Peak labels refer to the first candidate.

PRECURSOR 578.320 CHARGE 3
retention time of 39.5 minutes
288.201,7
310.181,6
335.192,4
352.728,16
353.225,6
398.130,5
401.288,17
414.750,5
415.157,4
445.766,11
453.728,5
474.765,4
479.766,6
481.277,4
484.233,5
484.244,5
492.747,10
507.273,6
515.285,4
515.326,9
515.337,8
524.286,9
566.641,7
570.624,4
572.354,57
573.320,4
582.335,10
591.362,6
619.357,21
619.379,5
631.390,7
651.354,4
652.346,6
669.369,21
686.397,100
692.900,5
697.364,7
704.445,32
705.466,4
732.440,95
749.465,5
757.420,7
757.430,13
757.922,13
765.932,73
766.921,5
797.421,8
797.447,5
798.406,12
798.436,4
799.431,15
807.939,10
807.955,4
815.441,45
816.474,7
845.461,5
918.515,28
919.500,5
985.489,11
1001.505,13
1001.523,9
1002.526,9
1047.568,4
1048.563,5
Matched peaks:
288.201 → y2
401.288 → y3
515.326 → y4
572.354 → y5
686.397 → y6
815.441 → y7
1001.523 → y8
765.932 → y12++
619.357 → b5
310.181 → b5++
732.440 → b6
918.515 → b7
1047.568 → b8
524.286 → b8++
669.369 → y6-NH3
335.192 → y6-NH3++
797.421 → y7-H2O
798.406 → y7-NH3
492.747 → y8-NH3++
757.420 → y12-NH3++
807.939 → y13-NH3++
515.285 → b8-H2O++
591.362 → a5
704.445 → a6
415.157 → internal-ENGN
1002.526 → y8 M+1
1048.563 → b8 M+1
Sequences that fit: {"TTFRLLWENGNLLR": 0.99}
Modifications: none
Chemical formula: C79H125N23O21
Bonds covered: 9 of 13
From protein: Complement C3 (C3, P01027)
Residues: 1307-1320
Precursor neutral mass: 1731.938 Da
Residues the ladder does not order: F3-L5, L13-R14

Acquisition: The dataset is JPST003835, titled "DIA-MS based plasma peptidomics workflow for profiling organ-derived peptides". The sample originates from Mus musculus. Conditions of this sample: material: plasma; extract: endogenous peptide extract. Was there a digestion step? No, the peptides were measured without protease treatment. MS/MS acquired on timsTOF HT.